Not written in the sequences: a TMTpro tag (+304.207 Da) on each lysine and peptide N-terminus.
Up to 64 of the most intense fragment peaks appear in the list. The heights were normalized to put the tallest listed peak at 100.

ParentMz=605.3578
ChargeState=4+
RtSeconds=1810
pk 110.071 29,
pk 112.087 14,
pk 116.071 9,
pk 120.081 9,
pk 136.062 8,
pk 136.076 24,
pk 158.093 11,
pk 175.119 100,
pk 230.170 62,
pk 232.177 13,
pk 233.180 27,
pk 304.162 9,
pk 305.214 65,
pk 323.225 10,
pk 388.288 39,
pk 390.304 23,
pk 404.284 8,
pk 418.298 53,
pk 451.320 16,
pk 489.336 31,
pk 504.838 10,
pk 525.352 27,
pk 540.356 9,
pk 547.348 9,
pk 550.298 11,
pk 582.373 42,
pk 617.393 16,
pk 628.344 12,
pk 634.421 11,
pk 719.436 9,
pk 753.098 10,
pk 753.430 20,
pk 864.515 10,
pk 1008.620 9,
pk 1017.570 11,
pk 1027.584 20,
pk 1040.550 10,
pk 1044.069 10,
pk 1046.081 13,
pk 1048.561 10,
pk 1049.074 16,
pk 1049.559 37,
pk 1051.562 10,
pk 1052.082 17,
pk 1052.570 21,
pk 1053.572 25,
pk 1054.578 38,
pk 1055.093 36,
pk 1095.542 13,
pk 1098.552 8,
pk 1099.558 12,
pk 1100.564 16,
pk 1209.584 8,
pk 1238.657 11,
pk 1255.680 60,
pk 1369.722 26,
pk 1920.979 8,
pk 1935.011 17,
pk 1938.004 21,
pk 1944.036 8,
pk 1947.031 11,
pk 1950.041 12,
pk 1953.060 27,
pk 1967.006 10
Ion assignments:
112.09 imm R-NH3
136.08 imm Y
158.09 y1-NH3+
175.12 y1+
304.16 y2+
305.21 cleaved tag
390.30 a1+
418.30 b1+
489.34 b2+
525.35 b4++
582.37 b5++
617.39 b3+
628.34 y7++
719.44 y3-NH3+
864.52 y4+
1027.58 y5+
1238.66 y7-NH3+
1255.68 y7+
1369.72 y8+
Best match: LAQKNPMYQKER 99%
Formula: C89[13C]21H183N23[15N]6O28S
Monoisotopic mass: 2417.4035 Da
Intensity explained: 43%
Bonds covered: 9 of 11
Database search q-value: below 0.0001
From protein: Splicing factor, proline- and glutamine-rich (SFPQ, P23246)
Residues: 463-474
Species: Homo sapiens
Residues whose order the peaks leave open: P6-M7, Q9-K10

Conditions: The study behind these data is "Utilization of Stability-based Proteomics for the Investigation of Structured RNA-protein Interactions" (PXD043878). Source organism: Homo sapiens. Recorded for this sample: strain: LNCaP; material: nuclear lysate. The digestion used trypsin. Setup: Orbitrap Exploris 480, HCD.